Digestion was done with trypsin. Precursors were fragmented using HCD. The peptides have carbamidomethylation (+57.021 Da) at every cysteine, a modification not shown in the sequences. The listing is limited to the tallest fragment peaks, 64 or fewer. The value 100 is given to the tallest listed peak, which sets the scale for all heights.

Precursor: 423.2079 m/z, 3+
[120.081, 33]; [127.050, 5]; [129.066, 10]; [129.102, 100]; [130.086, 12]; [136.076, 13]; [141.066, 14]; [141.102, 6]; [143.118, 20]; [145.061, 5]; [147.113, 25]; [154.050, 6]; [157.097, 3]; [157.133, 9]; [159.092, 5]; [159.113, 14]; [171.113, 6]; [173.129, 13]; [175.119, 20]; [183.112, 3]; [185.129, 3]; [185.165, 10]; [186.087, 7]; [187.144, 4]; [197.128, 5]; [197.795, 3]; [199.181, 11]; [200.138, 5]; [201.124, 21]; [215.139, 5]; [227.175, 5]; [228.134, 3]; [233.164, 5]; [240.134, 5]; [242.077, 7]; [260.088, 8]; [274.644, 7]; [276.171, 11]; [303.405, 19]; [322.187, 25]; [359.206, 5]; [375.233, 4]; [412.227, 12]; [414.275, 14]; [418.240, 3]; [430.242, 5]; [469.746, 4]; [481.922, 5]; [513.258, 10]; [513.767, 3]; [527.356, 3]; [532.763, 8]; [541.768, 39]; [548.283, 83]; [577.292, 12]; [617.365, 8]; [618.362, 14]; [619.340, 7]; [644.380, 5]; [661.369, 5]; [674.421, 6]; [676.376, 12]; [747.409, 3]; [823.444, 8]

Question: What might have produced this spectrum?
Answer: GGAGSDFKPEFR
ID confidence: 99%
Other candidates: nothing close

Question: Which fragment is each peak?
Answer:
mz,ion
548.283,y4
541.768,y9^2
120.081,imm. F
322.187,y2
175.119,y1
412.227,y6^2
577.292,y10^2
676.376,y5
513.258,y8^2
532.763,y9-H2O^2
260.088,int(GSD)
823.444,y6
242.077,int(GSD-H2O)
274.644,y4^2
186.087,b3
469.746,y7^2

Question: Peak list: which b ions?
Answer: b3.

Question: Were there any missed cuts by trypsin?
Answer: No missed sites.

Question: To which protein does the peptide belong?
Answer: 40S ribosomal protein S10 (RpS10, A0A2B4SAA1), residues 322 to 333.

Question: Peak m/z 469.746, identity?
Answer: m/z 469.746 = y7^2; the last 7 residues (DFKPEFR), charge 2+.